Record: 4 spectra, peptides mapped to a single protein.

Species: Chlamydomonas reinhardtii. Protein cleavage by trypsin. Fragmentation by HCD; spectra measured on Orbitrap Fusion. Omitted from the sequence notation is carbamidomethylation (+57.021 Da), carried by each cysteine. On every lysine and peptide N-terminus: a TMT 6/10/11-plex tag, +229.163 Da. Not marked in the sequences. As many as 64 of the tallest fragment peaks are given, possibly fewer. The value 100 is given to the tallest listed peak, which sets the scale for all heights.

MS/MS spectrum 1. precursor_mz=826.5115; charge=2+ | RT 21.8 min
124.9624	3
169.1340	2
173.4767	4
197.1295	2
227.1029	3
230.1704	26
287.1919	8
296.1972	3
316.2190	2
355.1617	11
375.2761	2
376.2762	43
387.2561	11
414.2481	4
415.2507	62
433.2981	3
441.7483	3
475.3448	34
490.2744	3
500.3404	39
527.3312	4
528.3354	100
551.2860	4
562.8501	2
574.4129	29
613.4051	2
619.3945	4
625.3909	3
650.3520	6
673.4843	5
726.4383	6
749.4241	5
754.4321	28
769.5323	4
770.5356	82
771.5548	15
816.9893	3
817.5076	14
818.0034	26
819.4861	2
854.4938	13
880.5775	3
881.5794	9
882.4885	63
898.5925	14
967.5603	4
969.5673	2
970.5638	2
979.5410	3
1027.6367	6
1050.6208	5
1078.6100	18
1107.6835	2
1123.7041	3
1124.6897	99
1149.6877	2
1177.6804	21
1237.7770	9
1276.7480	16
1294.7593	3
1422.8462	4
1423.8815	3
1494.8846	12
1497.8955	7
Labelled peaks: 528.34 b3, 1124.69 y8, 770.54 y5, 882.49 b6, 415.25 b2, 376.28 y1, 500.34 a3, 475.34 y2, 574.41 y3, 754.43 b5, 818.00 parent-NH3++, 230.17 cleaved tag, 1177.68 b9, 1078.61 b8, 1276.75 b10, 817.51 parent-H2O++, 898.59 y6, 854.49 a6, 387.26 a2, 355.16 int(PEQ), 1237.78 y9, 287.19 b1, 726.44 a5, 1027.64 y7, 650.35 int(PEQPVV), 673.48 y4, 1050.62 a8, 619.39 y9++, 551.29 int(PEQPV), 296.20 int(PVV), 227.10 int(PE), 979.54 b7, 625.39 b4, 169.13 int(PV-CO), 197.13 int(PV), 1149.69 a9, 562.85 y8++
Rank 1: GQLPEQPVVVK
ID confidence: confident
Alternatives: none close

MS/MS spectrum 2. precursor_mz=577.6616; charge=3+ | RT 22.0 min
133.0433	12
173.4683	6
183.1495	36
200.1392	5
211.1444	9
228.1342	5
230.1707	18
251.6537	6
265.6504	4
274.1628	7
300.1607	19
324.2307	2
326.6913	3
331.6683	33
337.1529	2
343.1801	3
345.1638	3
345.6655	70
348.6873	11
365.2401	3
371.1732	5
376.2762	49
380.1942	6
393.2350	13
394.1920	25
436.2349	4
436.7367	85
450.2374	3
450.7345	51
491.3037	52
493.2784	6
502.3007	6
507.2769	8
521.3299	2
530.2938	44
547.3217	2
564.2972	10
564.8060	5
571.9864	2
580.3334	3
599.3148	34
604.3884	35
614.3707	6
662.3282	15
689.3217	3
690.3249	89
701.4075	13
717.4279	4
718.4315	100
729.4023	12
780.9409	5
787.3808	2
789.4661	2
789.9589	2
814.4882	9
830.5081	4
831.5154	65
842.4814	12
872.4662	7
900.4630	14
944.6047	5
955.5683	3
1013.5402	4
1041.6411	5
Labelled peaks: 718.43 y4, 690.32 b3, 345.67 b3++, 831.52 y5, 491.30 y2, 450.73 b5++, 376.28 y1, 530.29 b2, 183.15 int(PI-CO), 604.39 y3, 394.19 b4++, 230.17 cleaved tag, 662.33 a3, 900.46 b5, 701.41 y4-NH3, 393.24 b1, 133.04 imm. C(cam), 564.30 b7++, 211.14 int(PI), 814.49 y5-NH3, 507.28 b6++, 872.47 a5, 502.30 a2, 944.60 y6, 228.13 int(IN), 371.17 int(CPI), 200.14 int(IN-CO), 265.65 b2++, 1013.54 b6, 365.24 a1, 787.38 b4, 521.33 y7++, 324.23 int(PII), 571.99 parent-NH3+++
Rank 1: YHCPIINLDK
ID confidence: confident
Alternatives: none close

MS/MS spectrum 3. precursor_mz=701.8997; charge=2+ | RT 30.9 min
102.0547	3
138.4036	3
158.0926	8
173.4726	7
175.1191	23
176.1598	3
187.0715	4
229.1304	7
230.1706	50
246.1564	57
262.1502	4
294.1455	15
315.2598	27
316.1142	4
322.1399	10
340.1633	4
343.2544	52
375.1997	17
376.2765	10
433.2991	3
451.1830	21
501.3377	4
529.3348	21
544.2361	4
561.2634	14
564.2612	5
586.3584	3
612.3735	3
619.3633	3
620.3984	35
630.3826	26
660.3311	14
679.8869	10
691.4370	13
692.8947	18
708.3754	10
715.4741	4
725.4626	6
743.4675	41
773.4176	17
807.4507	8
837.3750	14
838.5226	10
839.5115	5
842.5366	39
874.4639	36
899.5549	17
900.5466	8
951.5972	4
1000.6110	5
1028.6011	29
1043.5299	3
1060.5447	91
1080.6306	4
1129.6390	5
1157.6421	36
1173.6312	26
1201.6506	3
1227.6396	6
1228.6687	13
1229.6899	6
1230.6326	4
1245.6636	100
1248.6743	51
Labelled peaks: 1060.54 y9, 246.16 y2, 343.25 b1, 230.17 cleaved tag, 743.47 b4, 842.54 b5, 1157.64 b8, 874.46 y8, 1028.60 b7, 315.26 a1, 630.38 b3, 175.12 y1, 529.33 b2, 692.89 parent-H2O++, 899.55 b6, 375.20 y3, 773.42 y7, 561.26 y5, 660.33 y6, 1228.67 b9, 158.09 y1-NH3, 229.13 y2-NH3, 725.46 b4-H2O, 1000.61 a7, 501.34 a2, 544.24 y5-NH3, 715.47 a4, 187.07 int(GE), 316.11 int(GEE), 102.05 imm. E, 612.37 b3-H2O
Rank 1: LWTLVGEEAR
ID confidence: confident
Alternatives: none close

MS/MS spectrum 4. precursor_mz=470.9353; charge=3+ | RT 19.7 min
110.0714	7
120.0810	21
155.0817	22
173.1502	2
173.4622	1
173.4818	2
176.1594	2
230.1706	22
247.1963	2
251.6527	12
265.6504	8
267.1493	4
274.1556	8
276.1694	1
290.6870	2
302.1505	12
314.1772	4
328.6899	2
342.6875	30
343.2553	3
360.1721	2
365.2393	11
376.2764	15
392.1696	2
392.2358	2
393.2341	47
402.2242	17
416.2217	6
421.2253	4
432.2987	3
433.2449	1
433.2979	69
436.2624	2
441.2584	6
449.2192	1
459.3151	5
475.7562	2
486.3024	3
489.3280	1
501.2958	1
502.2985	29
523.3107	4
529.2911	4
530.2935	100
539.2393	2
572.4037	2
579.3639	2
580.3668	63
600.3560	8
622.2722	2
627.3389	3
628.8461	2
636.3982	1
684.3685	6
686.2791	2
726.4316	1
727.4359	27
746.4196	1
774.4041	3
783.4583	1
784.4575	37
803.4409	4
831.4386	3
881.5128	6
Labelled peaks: 530.29 b2, 433.30 y2, 580.37 y3, 393.23 b1, 784.46 y5, 342.69 b4++, 502.30 a2, 727.44 y4, 155.08 int(PG), 230.17 cleaved tag, 120.08 imm. F, 376.28 y1, 302.15 int(PGF), 365.24 a1, 265.65 b2++, 110.07 imm. H, 441.26 y6++, 684.37 b4, 881.51 y6, 416.22 b5++, 314.18 b3++, 803.44 a5, 831.44 b5, 290.69 y3++, 449.22 int(PGFF)
Rank 1: YHPGFFGK
ID confidence: confident
Alternatives: none close

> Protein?
Large ribosomal subunit protein uL15/eL18 domain-containing protein (CHLRE_02g115200v5, A8I2T0).

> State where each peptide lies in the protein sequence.
YHPGFFGK (48-55), YHCPIINLDK (68-77), LWTLVGEEAR (78-87), GQLPEQPVVVK (114-124).

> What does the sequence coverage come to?
The peptides include 39 of the 147 residues of the protein (27%).